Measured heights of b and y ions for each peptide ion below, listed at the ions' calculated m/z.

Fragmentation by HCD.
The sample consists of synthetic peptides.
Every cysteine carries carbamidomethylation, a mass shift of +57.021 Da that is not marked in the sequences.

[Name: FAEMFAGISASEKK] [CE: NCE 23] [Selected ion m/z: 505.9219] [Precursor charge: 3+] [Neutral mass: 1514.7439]
|mz|Int.|annotation|
|-----|-----|-----|
|219.113|24|b2|
|275.208|3|y2|
|325.179|4|y6++|
|348.155|6|b3|
|410.232|3|y8++|
|445.751|3|y9++|
|479.196|2|b4|
|491.282|3|y4|
|519.285|12|y10++|
|562.320|3|y5|
|584.805|22|y11++|
|626.264|1|b5|
|649.326|100|y12++|
|684.845|41|y13++|
|754.323|5|b7|
|819.457|5|y8|
|890.494|3|y9|
|1037.563|2|y10|
//

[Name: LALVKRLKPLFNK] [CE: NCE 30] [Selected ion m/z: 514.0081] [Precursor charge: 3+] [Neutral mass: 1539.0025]
|mz|Int.|annotation|
|-----|-----|-----|
|147.113|9|y1|
|185.128|39|b2|
|261.156|10|y2|
|298.213|12|b3|
|309.684|11|y5++|
|397.281|2|b4|
|408.224|7|y3|
|461.832|24|b8++|
|508.324|20|y8++|
|510.358|2|b9++|
|521.308|3|y4|
|566.900|2|b10++|
|572.372|21|y9++|
|618.361|29|y5|
|621.906|43|y10++|
|640.434|9|b11++|
|678.448|100|y11++|
|697.456|9|b12++|
|713.966|75|y12++|
|922.656|5|b8|
//

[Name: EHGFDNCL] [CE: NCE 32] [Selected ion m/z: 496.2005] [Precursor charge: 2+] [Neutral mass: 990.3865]
|mz|Int.|annotation|
|-----|-----|-----|
|132.102|88|y1|
|267.109|57|b2|
|292.133|36|y2|
|293.616|10|b5++|
|324.130|29|b3|
|350.638|27|b6++|
|471.199|18|b4|
|586.226|65|b5|
|700.269|100|b6|
|860.299|34|b7|
//

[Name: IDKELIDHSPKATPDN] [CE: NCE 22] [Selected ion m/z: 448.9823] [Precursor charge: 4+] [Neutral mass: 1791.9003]
|mz|Int.|annotation|
|-----|-----|-----|
|133.061|29|y1|
|229.118|3|b2|
|248.088|1|y2|
|345.140|1|y3|
|351.185|3|b9+++|
|449.914|2|b12+++|
|482.759|6|b8++|
|483.596|9|b13+++|
|486.256|1|b4|
|515.947|4|b14+++|
|522.270|1|y14+++|
|526.275|5|b9++|
|554.290|100|b15+++|
|560.613|5|y15+++|
|599.340|2|b5|
|724.891|4|b13++|
//

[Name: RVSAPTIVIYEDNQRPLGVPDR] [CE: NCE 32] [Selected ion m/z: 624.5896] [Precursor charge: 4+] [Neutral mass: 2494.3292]
|mz|Int.|annotation|
|-----|-----|-----|
|175.119|26|y1|
|306.677|3|b6++|
|363.219|5|b7++|
|387.199|7|y3|
|412.753|9|b8++|
|414.246|7|b4|
|519.296|3|y9++|
|543.289|5|y5|
|576.318|24|y10++|
|612.346|36|b6|
|633.831|22|y11++|
|698.352|34|y12++|
|725.430|59|b7|
|753.425|12|y7|
|774.413|3|b21+++|
|779.884|100|y13++|
|824.499|40|b8|
|836.426|64|y14++|
|885.960|28|y15++|
|937.583|7|b9|
|942.502|3|y16++|
//

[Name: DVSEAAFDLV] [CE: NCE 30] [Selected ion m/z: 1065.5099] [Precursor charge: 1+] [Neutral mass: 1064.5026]
|mz|Int.|annotation|
|-----|-----|-----|
|215.103|39|b2|
|231.170|20|y2|
|302.135|25|b3|
|431.177|37|b4|
|502.214|100|b5|
|573.251|92|b6|
|720.320|31|b7|
//

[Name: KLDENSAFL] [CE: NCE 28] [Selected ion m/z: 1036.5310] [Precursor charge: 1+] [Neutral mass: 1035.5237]
|mz|Int.|annotation|
|-----|-----|-----|
|357.213|12|b3|
|486.256|24|b4|
|600.299|11|b5|
|687.331|22|b6|
|758.368|80|b7|
|905.436|100|b8|
//

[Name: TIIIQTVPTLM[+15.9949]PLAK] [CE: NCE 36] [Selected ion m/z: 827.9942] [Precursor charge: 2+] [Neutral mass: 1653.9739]
|mz|Int.|annotation|
|-----|-----|-----|
|147.113|2|y1|
|215.139|100|b2|
|218.150|10|y2|
|328.223|50|b3|
|331.234|3|y3|
|395.231|12|y7++|
|428.287|69|y4|
|441.307|6|b4|
|443.757|4|y8++|
|575.322|11|y5|
|688.406|4|y6|
|789.454|2|y7|
|886.507|40|y8|
|985.575|5|y9|
|1086.623|5|y10|
|1214.681|2|y11|
//

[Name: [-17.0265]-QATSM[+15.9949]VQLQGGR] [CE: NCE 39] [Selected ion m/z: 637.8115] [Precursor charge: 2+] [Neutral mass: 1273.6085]
|mz|Int.|annotation|
|-----|-----|-----|
|175.119|86|y1|
|183.076|11|b2|
|232.140|11|y2|
|284.124|26|b3|
|289.162|75|y3|
|371.156|16|b4|
|417.220|54|y4|
|496.253|3|y9++|
|518.192|10|b5|
|530.305|87|y5|
|617.260|5|b6|
|658.363|100|y6|
|757.432|85|y7|
|904.467|6|y8|
|991.499|3|y9|
//

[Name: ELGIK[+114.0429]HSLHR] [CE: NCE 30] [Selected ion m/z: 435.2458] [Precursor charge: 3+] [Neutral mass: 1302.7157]
|mz|Int.|annotation|
|-----|-----|-----|
|156.593|1|y2++|
|175.119|42|y1|
|256.651|4|y4++|
|300.155|1|b3|
|312.178|18|y2|
|325.180|16|y5++|
|425.262|17|y3|
|446.249|55|y6++|
|502.791|48|y7++|
|512.294|51|y4|
|531.302|100|y8++|
|565.309|2|b9++|
|587.844|11|y9++|
|649.353|49|y5|
|891.491|8|y6|
//

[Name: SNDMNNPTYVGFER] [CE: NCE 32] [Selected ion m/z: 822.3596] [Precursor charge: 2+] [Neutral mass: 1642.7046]
|mz|Int.|annotation|
|-----|-----|-----|
|175.119|10|y1|
|202.082|10|b2|
|304.162|6|y2|
|317.109|38|b3|
|448.150|3|b4|
|451.230|3|y3|
|484.745|3|y8++|
|508.251|36|y4|
|562.193|4|b5|
|607.320|24|y5|
|676.236|3|b6|
|770.383|15|y6|
|871.431|11|y7|
|968.484|100|y8|
|1082.526|22|y9|
|1196.569|21|y10|
|1327.610|5|y11|
|1442.637|3|y12|
//

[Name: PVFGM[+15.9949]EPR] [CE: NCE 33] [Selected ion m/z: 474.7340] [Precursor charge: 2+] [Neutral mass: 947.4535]
|mz|Int.|annotation|
|-----|-----|-----|
|175.119|18|y1|
|197.128|50|b2|
|272.172|53|y2|
|344.197|3|b3|
|376.673|5|y6++|
|401.218|4|b4|
|548.254|4|b5|
|605.271|33|y5|
|752.340|100|y6|
|851.408|29|y7|
//